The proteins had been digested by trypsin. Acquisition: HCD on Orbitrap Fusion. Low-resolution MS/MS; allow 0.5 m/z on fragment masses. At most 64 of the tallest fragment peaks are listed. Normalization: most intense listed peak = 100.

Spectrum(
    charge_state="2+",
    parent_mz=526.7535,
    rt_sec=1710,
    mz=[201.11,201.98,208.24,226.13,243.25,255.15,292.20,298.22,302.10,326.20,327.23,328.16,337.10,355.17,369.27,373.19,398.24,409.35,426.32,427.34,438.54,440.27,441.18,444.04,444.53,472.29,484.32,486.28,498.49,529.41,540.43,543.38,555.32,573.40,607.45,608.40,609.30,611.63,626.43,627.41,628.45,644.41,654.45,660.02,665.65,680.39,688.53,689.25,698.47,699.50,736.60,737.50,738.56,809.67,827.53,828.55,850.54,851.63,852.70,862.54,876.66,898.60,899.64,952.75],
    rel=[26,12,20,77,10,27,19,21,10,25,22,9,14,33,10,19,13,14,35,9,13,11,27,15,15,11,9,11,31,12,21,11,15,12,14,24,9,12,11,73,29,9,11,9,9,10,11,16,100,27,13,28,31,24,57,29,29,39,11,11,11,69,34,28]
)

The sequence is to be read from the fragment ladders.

Precursor m/z 526.7535 at 2+ works out to 1051.492 Da neutral mass.

y series, C-terminal residue first, counted from water plus a proton (19.018):
y2 255.15: +236.13 = a mass that would fit H + V
y3 326.20: +71.05 = A
y4 441.18: +114.98 = D
y5 540.43: +99.25 = V
y6 627.41: +86.98 = S
y7 698.47: +71.06 = A
y8 827.53: +129.06 = E
y9 898.60: +71.07 = A
Step from the final y ion to the whole peptide (MH+): 153.90 = a mass that would fit G + P

In the b series, reading runs from the N-terminus and begins at a proton (1.007):
b 226.13: +225.12 = a mass that would fit K/Q + P
b 355.17: +129.04 = E
b 426.32: +71.15 = A

Combined: [153.90]AEASVDA[236.13]. These steps give only the mass of each gap.

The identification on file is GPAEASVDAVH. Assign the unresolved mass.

153.90 = GP (calculated 154.074)
236.13 = VH (calculated 236.127)
The peptide's calculated mass is 1051.493 Da.

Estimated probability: 99%
Annotation: y2 (255.15) | y3 (326.20) | y4 (441.18) | y5 (540.43) | y6 (627.41) | y7 (698.47) | y8 (827.53) | y9 (898.60) | y10++ (498.49) | b3 (226.13) | b4 (355.17) | b5 (426.32) | b3-H2O (208.24) | b4-H2O (337.10) | b5 13C (427.34) | y6 13C (628.45) | y7 13C (699.50) | y8 13C (828.55) | y9 13C (899.64)